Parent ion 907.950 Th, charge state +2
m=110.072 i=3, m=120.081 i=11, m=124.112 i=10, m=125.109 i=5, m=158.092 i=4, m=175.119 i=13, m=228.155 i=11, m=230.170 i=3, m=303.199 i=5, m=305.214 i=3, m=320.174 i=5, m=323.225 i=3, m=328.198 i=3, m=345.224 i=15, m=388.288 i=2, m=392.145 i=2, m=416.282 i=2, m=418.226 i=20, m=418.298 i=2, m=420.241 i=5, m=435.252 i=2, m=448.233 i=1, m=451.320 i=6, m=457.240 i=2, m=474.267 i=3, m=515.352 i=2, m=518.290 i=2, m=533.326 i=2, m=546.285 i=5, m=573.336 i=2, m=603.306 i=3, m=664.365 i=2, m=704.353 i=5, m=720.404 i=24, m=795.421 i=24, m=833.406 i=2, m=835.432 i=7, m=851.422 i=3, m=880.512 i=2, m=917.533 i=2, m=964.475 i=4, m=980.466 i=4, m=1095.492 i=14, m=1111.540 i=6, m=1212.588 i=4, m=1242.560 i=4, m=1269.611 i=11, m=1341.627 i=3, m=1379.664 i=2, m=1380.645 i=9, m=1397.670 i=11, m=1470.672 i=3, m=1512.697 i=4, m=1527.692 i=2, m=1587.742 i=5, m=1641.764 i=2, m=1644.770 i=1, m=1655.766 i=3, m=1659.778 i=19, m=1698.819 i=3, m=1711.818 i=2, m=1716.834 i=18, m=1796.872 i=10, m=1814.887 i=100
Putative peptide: QLVHEIDEAEYAEIR
Posterior probability: 50%
Other candidates: other, probability 50%
Precursor neutral mass: 1813.885 Da
Fragment ions:
110.072,Imm-H
158.092,y1-NH3
175.119,y1
418.226,b7++
720.404,b6
833.406,y7-H2O
835.432,b7
851.422,y7
964.475,b8
980.466,y8
1095.492,y9
1380.645,b12-H2O
1527.692,b13
1814.887,prec

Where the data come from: In terms of species, the sample is from Python bivittatus. Proteins were digested with trypsin. Mass spectrometer used: Q Exactive HF-X. Charge deconvolution was applied to those fragments whose charge was readable.